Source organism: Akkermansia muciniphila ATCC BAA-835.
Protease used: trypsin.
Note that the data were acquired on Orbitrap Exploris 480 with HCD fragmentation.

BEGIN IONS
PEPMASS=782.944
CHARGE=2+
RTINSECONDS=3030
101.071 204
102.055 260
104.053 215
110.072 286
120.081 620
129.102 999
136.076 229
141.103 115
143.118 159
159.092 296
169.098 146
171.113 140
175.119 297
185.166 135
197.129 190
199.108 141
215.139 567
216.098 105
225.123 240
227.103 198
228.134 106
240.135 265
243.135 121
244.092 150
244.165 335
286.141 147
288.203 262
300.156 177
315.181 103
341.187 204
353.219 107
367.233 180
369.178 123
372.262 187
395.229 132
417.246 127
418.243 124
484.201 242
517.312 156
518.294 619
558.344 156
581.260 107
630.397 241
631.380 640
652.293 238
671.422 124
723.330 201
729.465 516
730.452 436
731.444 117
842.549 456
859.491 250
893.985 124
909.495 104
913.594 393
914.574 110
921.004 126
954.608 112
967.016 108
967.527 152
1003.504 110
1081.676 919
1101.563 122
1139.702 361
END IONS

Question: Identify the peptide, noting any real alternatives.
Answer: [Gln->pyro-Glu]-QSGLDPAAIVIVATAR
Probability correct: 99%

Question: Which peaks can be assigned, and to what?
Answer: 175.119 -> y1 +R; 418.243 -> y4 +ATA; 517.312 -> y5 +V; 630.397 -> y6 +I; 729.465 -> y7 +V; 842.549 -> y8 +I; 913.594 -> y9 +A; 1081.676 -> y11 +PA; 369.178 -> b4; 484.201 -> b5 +D; 581.260 -> b6 +P; 652.293 -> b7 +A; 723.330 -> b8 +A; 240.135 -> internal-PAA; 286.141 -> internal-GLD; 353.219 -> internal-PAAI; 101.071 -> Q immonium
Probable co-eluting peptide: ELGLFCIDESVGQGLILWKPK, 3+, precursor 782.43. Ions: 243.135 -> b2; 244.165 -> y2; 300.156 -> b3; 372.262 -> y3; 558.344 -> y4; 671.422 -> y5; 1139.702 -> y10